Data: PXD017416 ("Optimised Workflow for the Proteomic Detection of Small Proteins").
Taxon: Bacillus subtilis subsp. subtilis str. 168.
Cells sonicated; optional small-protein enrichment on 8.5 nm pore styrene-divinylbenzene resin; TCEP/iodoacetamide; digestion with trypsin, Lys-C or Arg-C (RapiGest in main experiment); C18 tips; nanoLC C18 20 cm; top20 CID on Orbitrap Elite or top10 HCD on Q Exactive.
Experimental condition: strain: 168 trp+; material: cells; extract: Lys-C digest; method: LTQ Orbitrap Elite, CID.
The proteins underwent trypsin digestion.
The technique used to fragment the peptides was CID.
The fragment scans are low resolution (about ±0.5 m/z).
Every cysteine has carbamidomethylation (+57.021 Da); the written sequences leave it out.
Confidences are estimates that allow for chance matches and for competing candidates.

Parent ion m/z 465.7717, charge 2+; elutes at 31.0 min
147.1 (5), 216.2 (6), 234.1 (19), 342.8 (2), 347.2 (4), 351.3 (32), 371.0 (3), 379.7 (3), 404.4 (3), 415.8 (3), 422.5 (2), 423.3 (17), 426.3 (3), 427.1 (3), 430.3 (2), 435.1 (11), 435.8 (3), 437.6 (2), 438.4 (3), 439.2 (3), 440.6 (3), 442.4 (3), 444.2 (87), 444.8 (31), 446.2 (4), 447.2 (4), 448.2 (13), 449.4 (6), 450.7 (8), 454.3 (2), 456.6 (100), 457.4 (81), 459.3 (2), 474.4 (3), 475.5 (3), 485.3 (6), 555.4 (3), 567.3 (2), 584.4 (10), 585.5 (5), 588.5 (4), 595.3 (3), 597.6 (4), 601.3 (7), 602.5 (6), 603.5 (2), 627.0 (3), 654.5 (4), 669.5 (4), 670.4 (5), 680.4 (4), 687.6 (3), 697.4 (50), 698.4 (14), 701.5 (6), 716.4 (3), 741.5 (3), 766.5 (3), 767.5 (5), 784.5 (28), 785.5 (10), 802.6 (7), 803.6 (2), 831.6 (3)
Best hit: [+43.0058]-GEVRVISK, fairly confident, 90%
Molecular formula: C39H71N13O13; Monoisotopic mass: 929.5294 Da; Backbone bonds with an ion: 5 of 7; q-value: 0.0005; From protein: Ribosome maturation factor RimM (rimM, O31740); Precursor neutral mass: 929.529 Da; Order taken from the database: G1-E2, V3-R4
Peak identities: {"147.1": "y1", "216.2": "y2-18", "234.1": "y2", "347.2": "y3", "351.3": "y6^2", "456.6": "parent-18^2", "485.3": "b4", "567.3": "b5-17", "584.4": "b5", "680.4": "b6-17", "697.4": "b6", "698.4": "b6+i", "701.5": "y6", "766.5": "b7-18", "767.5": "b7-17", "784.5": "b7", "785.5": "b7+i"}